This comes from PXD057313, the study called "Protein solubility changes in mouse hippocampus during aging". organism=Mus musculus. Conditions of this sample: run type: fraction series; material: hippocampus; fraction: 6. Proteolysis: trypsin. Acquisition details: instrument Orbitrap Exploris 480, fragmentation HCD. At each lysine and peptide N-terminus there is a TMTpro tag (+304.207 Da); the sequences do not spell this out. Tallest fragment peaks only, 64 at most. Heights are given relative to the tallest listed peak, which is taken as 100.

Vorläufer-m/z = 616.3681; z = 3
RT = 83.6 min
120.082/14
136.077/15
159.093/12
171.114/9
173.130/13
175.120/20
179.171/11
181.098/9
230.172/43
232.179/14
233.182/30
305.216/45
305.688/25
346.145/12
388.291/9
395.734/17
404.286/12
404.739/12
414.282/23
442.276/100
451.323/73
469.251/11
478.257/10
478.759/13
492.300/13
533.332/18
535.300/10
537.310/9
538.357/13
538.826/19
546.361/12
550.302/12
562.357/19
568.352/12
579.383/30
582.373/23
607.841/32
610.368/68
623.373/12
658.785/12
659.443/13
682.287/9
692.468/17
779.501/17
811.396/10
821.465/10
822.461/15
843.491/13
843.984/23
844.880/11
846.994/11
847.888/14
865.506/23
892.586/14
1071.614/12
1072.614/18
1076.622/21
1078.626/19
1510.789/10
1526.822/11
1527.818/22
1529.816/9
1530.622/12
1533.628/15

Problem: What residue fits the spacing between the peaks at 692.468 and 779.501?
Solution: Gap 87.033: serine (S), residue mass 87.032.

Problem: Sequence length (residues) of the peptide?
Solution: Number of residues: 11.

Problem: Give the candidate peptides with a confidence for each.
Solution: HPAPTM[Oxidation]LSIQK
Estimated probability: 0.99
Not ruled out: none in contention

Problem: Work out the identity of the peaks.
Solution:
m/z 305.216: cleaved tag
m/z 305.688: b3^2
m/z 346.145: internal PTM[Oxidation]
m/z 395.734: b5-H2O^2
m/z 404.739: b5^2
m/z 414.282: a1
m/z 442.276: b1
m/z 451.323: y1
m/z 469.251: b6-H2O^2
m/z 478.257: b6^2
m/z 562.357: y2-NH3
m/z 579.383: y2
m/z 582.373: a3
m/z 610.368: b3
m/z 692.468: y3
m/z 779.501: y4
m/z 892.586: y5

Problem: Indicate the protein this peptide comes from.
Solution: Transcription elongation regulator 1 (Tcerg1, Q8CGF7), residues 591 to 601.

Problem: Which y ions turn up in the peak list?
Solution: y1, y2, y3, y4 and y5.

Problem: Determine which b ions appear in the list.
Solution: b1, b3, b5 and b6.

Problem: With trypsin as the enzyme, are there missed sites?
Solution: There are none.